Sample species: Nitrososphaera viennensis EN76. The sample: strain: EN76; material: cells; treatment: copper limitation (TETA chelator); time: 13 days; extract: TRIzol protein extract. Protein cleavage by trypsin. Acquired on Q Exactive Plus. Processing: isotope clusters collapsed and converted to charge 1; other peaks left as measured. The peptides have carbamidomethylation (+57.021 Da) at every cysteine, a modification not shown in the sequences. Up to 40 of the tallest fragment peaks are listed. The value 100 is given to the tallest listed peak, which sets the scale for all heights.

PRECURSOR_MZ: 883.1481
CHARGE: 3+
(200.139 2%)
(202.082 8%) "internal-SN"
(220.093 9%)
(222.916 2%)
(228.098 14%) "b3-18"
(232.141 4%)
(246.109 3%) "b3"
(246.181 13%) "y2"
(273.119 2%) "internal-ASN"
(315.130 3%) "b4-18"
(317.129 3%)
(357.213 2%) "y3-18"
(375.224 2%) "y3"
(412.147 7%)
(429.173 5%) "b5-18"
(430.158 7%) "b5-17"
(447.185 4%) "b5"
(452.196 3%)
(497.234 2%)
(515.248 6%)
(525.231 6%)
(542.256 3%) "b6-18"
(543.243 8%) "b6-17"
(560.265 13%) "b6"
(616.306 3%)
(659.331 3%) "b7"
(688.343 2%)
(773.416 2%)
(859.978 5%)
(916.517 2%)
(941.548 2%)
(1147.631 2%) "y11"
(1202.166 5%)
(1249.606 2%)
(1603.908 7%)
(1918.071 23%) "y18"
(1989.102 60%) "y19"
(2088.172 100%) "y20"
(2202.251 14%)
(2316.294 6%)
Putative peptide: SSASNIVASLDVTVRPAISSLGFEVK
Confidence in the match: fairly high, 90%
Not ruled out: none close
Modified residues: none
Chemical formula: C116H195N31O39
Matched intensity: 75%
Organism: Nitrososphaera viennensis
Residues the ladder does not order: S1-A3, S4-N5, S9-R15, P16-F23, V25-K26